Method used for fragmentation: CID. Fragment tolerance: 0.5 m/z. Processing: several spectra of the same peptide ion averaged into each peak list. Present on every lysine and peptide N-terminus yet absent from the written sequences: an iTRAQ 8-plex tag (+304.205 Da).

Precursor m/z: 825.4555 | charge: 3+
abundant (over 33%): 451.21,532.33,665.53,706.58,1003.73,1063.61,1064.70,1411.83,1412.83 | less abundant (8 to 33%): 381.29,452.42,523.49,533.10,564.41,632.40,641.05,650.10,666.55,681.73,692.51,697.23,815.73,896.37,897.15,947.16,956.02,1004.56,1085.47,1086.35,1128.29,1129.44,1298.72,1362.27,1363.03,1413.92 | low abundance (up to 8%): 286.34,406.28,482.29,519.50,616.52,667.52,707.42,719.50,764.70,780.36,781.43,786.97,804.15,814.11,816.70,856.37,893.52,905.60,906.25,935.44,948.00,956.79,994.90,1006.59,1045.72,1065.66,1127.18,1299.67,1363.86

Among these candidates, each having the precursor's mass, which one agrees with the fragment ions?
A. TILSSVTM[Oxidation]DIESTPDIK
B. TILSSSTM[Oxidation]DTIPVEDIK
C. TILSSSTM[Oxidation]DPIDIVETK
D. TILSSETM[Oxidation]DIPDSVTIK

Which one? D, TILSSETM[Oxidation]DIPDSVTIK. The matched b and y ions number 9 for A, 10 for B, 10 for C and 13 for D.

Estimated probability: 99%
Annotation: 406.28 [b1] | 451.21 [y1] | 519.50 [b2] | 532.33 [y7^2] | 564.41 [y2] | 632.40 [b3] | 641.05 [b9-H2O^2] | 650.10 [b9^2] | 665.53 [y3] | 666.55 [y3+i] | 706.58 [b10^2] | 719.50 [b4] | 764.70 [y4] | 896.37 [b14-H2O^2] | 905.60 [b14^2] | 935.44 [b6] | 947.16 [b15-H2O^2] | 956.02 [b15^2] | 1003.73 [b16-H2O^2] | 1045.72 [y7-H2O] | 1063.61 [y7] | 1064.70 [y7+i] | 1298.72 [b9] | 1299.67 [b9+i] | 1411.83 [b10] | 1412.83 [b10+i]